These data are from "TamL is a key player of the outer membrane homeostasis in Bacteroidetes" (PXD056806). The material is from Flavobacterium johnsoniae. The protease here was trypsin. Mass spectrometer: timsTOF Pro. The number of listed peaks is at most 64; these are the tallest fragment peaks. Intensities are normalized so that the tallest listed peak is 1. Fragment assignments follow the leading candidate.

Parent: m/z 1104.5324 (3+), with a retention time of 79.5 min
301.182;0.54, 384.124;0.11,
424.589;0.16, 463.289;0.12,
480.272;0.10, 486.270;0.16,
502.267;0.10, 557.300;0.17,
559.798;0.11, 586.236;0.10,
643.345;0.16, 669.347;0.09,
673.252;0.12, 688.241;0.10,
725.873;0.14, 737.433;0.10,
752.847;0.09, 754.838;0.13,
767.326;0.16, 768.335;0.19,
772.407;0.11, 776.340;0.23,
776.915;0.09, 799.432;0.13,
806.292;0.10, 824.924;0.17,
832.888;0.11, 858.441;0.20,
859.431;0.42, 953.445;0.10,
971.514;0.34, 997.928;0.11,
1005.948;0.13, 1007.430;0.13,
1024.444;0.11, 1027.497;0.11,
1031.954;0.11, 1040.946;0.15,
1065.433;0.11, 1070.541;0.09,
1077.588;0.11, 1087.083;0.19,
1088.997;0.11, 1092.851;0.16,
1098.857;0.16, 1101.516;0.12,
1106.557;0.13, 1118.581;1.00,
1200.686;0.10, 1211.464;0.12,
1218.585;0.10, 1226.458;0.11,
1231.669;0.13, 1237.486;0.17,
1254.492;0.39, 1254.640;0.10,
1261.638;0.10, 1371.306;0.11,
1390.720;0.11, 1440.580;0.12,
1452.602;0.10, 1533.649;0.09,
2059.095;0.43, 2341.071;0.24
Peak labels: 301.182 y3, 486.270 y5, 557.300 y6, 559.798 y11^2, 643.345 y13-NH3^2, 673.252 b7-H2O, 806.292 b8, 858.441 y9, 971.514 y10, 1077.588 y22-NH3^2, 1098.857 parent-NH3^3, 1118.581 y11, 1231.669 y12, 1237.486 b12-NH3, 1254.492 b12, 1452.602 b14, 1533.649 b15-H2O, 2341.071 b23
Top candidate: AMEASSNDYGDLPTVLSGNSAIFISDVANAPGK (highly likely)
Backbone bonds with an ion: 10 of 32; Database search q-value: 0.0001; Source protein: Large ribosomal subunit protein uL10 (rplJ, A5FIJ1); Protein positions: 61-93; Taxon: Flavobacterium johnsoniae; Observed mass: 3310.575 Da; Stretches of unproven order: A1-D8, Y9-L12, P13-T14, V15-A21, S25-V27, N29-A30, P31-K33